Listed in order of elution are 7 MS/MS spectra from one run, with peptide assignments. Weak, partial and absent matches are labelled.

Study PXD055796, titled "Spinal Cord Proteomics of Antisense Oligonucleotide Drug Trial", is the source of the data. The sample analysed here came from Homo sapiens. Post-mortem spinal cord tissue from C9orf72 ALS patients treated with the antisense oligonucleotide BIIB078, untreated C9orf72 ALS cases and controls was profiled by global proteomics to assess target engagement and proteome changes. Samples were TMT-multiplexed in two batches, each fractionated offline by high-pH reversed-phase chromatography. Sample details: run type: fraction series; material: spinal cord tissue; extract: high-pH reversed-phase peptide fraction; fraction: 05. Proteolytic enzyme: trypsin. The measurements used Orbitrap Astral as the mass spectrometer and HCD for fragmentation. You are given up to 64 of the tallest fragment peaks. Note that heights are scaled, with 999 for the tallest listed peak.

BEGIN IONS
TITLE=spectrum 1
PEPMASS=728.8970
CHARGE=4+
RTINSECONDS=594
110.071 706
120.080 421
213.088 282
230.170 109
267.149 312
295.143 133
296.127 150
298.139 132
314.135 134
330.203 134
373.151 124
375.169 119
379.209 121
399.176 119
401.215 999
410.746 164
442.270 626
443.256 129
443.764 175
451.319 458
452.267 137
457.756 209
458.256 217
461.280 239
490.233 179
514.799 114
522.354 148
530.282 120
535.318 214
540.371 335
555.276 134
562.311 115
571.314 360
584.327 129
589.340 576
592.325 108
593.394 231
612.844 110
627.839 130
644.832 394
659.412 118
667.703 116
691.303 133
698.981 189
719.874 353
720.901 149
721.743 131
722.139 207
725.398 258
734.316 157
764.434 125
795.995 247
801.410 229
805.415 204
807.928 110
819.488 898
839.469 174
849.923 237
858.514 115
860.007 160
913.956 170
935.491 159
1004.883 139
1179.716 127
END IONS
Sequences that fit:
1. (tmtpro)-HFPDILNM(ox)PSELQHLPEAAK(tmtpro) via the M+1 peak 0.98
Modifications: a TMTpro tag on the N-terminus, oxidation on M8 and a TMTpro tag on K20
Molecular formula: C119[13C]14H209N29[15N]4O37S
Calculated monoisotopic mass: 2910.5559 Da
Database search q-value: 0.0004
Source protein: Disheveled-associated activator of morphogenesis 2 (DAAM2, Q86T65)
Location: 852-871
Species: Homo sapiens
Peaks accounted for:
451.319,y1 +K(tmtpro)
522.354,y2 +A
593.394,y3 +A
819.488,y5 +PE
535.318,y7(2+) +HL
442.270,b1 +(tmtpro)-H
589.340,b2 +F
801.410,b4 +PD
401.215,b4(2+)
457.756,b5(2+) +I
571.314,b7(2+) +LN
644.832,b8(2+) +M(ox)
562.311,b7-H2O(2+)
213.088,internal PD
298.139,internal PEA
314.135,internal PSE
375.169,internal LNM(ox)
379.209,internal LQH
555.276,internal PSELQ
110.071,imm H
120.080,imm F
458.256,b5(2+) 13C

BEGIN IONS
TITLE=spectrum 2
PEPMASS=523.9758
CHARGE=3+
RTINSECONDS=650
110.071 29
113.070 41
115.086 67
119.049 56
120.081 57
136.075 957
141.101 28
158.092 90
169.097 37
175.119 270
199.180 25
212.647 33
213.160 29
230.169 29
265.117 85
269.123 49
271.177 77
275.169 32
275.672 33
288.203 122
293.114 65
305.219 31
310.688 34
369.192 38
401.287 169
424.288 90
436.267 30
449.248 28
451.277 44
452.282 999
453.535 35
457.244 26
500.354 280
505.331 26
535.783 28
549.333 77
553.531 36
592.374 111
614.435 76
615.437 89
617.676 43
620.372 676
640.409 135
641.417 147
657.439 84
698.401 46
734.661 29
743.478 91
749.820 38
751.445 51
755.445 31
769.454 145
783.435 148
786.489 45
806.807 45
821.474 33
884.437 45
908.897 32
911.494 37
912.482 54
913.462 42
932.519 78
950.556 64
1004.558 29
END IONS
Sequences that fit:
1. (tmtpro)-FPAYERVLLR via the M+2 peak 0.90
Modifications: a TMTpro tag on the N-terminus
Molecular formula: C68[13C]7H119N17[15N]2O17
Calculated monoisotopic mass: 1566.9207 Da
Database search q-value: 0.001
Source protein: Tight junction protein 2 (TJP2, Q9UDY2)
Location: 716-725
Species: Homo sapiens
Peaks accounted for:
175.119,y1 +R
288.203,y2 +L
401.287,y3 +L
500.354,y4 +V
452.282,b1 +(tmtpro)-F
549.333,b2 +P
620.372,b3 +A
783.435,b4 +Y
912.482,b5 +E
158.092,y1-NH3
271.177,y2-NH3
424.288,a1
592.374,a3
755.445,a4
141.101,internal PA-CO
169.097,internal PA
213.160,internal VL
265.117,internal YE-CO
293.114,internal YE
120.081,imm F
136.075,imm Y

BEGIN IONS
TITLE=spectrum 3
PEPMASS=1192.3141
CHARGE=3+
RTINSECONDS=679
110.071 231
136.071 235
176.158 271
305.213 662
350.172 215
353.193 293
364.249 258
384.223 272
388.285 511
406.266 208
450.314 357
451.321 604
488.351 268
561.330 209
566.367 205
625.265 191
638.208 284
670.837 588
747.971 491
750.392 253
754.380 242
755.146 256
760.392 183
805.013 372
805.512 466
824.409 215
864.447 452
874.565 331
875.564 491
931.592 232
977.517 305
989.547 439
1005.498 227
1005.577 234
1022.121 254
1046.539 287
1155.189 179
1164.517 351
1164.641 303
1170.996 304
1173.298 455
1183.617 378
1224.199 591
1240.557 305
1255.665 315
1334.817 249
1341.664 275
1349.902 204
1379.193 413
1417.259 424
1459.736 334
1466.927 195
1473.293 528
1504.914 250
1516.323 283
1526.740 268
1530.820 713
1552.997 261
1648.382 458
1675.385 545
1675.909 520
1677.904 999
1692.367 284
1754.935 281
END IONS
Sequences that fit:
1. (tmtpro)-TSQENISFETM(ox)YDVLSTK(tmtpro)PVLNK(tmtpro) via the M+2 peak 0.80
2. (tmtpro)-TSQENISFETM(ox)YDVLSTK(tmtpro)PVLN(deam)K(tmtpro) via the M+1 peak 0.05
A deamidated peptide is hard to tell from a heavier isotope of the unmodified one.
Source protein: Acid ceramidase (ASAH1, Q13510)
Location: 344-366
Species: Homo sapiens
Peaks accounted for under the best match:
451.321,y1 +K(tmtpro)
874.565,y5
747.971,y8(2+) +STK(tmtpro)
406.266,b1 +(tmtpro)-T
750.392,b4 +SQE
864.447,b5 +N
977.517,b6 +I
1046.539,b7-H2O
1341.664,b18-NH3(2+)
305.213,whole tag
875.564,y5 13C

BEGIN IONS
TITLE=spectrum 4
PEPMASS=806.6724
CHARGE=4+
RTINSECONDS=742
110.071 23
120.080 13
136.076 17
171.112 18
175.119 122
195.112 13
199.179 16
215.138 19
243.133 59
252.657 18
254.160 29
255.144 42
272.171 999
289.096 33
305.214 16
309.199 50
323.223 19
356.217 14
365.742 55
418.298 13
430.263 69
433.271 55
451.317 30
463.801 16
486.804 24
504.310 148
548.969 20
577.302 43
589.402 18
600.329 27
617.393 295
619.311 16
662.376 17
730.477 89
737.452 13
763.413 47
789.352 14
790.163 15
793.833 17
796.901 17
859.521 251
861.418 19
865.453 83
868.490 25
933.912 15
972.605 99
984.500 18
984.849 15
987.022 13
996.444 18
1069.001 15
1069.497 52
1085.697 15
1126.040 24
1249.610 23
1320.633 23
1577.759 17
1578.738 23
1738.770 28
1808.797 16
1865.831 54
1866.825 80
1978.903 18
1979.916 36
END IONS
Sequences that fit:
1. (tmtpro)-QALLELLGAC(cam)QEAPRPHLGEFEADPR via the M+2 peak 0.90
Modifications: a TMTpro tag on the N-terminus and carbamidomethylation on C10
Molecular formula: C135[13C]7H226N38[15N]2O43S
Calculated monoisotopic mass: 3220.6624 Da
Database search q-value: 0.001
Source protein: UMP-CMP kinase 2, mitochondrial (CMPK2, Q5EBM0)
Location: 144-169
Species: Homo sapiens
Peaks accounted for:
175.119,y1 +R
272.171,y2 +P
1069.001,y19(2+)
433.271,b1 +(tmtpro)-Q
504.310,b2 +A
617.393,b3 +L
730.477,b4 +L
859.521,b5 +E
972.605,b6 +L
1085.697,b7 +L
254.160,y2-H2O
255.144,y2-NH3
589.402,a3
171.112,internal LG
215.138,internal LE-CO
243.133,internal LE
289.096,internal C(cam)Q
356.217,internal LLE
110.071,imm H
120.080,imm F
305.214,whole tag
1069.497,y19(2+) 13C

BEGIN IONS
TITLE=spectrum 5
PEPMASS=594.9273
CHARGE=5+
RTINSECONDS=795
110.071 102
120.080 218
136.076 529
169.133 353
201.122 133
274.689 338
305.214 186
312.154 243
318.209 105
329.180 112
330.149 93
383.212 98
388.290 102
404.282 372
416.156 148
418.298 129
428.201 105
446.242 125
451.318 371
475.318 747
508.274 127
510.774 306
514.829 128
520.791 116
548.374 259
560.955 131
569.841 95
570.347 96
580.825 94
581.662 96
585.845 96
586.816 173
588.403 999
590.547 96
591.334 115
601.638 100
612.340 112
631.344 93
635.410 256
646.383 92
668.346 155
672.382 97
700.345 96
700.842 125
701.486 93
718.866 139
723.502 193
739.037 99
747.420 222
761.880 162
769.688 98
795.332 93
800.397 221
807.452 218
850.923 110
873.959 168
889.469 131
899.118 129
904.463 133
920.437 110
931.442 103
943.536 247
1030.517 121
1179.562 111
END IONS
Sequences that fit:
1. (tmtpro)-VALIGSPVDLTYTYDHLGDSPK(tmtpro) via the M+1 peak 0.99
Modifications: a TMTpro tag on the N-terminus and a TMTpro tag on K22
Molecular formula: C123[13C]14H215N27[15N]4O41
Calculated monoisotopic mass: 2968.6043 Da
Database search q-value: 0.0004
Source protein: NADH-ubiquinone oxidoreductase 75 kDa subunit, mitochondrial (NDUFS1, P28331)
Location: 429-450
Species: Homo sapiens
Peaks accounted for:
451.318,y1 +K(tmtpro)
548.374,y2 +P
274.689,y2(2+)
635.410,y3 +S
318.209,y3(2+)
807.452,y5 +GD
586.816,y8(2+) +DHL
668.346,y9(2+) +Y
718.866,y10(2+) +T
800.397,y11(2+) +Y
850.923,y12(2+) +T
404.282,b1 +(tmtpro)-V
475.318,b2 +A
588.403,b3 +L
701.486,b4 +I
520.791,y7-NH3(2+)
312.154,internal PVD
416.156,internal YDH
110.071,imm H
136.076,imm Y
305.214,whole tag

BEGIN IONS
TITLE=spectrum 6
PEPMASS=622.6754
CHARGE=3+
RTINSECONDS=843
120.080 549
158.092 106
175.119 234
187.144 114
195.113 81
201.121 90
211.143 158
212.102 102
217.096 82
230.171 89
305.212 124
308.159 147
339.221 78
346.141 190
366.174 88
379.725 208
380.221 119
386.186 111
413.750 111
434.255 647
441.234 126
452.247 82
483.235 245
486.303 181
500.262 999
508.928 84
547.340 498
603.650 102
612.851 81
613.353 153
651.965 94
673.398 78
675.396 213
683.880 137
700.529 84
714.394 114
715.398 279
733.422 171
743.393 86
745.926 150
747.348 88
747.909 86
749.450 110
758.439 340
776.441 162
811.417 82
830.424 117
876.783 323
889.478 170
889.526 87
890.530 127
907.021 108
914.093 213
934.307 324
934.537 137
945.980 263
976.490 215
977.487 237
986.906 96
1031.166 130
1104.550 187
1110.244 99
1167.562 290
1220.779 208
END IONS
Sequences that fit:
1. (tmtpro)-ELQTIFDTLPPMR via the M+1 peak 0.99
Modifications: a TMTpro tag on the N-terminus
Molecular formula: C78[13C]7H138N18[15N]2O24S
Calculated monoisotopic mass: 1864.0089 Da
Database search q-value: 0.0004
Source protein: Dystrophin (DMD, P11532)
Location: 931-943
Species: Homo sapiens
Peaks accounted for:
175.119,y1 +R
500.262,y4 +PPM
613.353,y5 +L
714.394,y6 +T
976.490,y8 +FD
434.255,b1 +(tmtpro)-E
547.340,b2 +L
675.396,b3 +Q
776.441,b4 +T
889.526,b5 +I
158.092,y1-NH3
386.186,y3-NH3
483.235,y4-NH3
811.417,y7-H2O
758.439,b4-H2O
195.113,internal PP
211.143,internal LP
120.080,imm F
305.212,whole tag
715.398,y6 13C
890.530,b5 13C
977.487,y8 13C

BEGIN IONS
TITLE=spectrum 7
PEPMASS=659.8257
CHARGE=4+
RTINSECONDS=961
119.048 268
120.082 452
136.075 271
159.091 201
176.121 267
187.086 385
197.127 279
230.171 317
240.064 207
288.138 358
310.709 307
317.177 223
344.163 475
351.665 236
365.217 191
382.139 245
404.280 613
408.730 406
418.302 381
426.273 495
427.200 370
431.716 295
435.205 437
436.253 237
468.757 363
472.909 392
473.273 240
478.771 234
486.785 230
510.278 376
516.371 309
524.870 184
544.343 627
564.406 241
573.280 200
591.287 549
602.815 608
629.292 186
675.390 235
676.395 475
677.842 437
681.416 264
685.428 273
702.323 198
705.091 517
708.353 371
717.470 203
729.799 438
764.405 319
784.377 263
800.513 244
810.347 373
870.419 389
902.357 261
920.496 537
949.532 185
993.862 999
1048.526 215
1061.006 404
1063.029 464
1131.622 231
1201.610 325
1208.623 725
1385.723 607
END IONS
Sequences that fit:
1. (tmtpro)-VASNPYTWFTMEALEETWR via the M+1 peak 0.60
Peaks accounted for:
591.287,y4
404.280,b1 +(tmtpro)-V
676.395,b4 +ASN
573.280,y4-H2O
702.323,y5-H2O
351.665,y5-H2O(2+)
544.343,b3-H2O
120.082,imm F
136.075,imm Y
159.091,imm W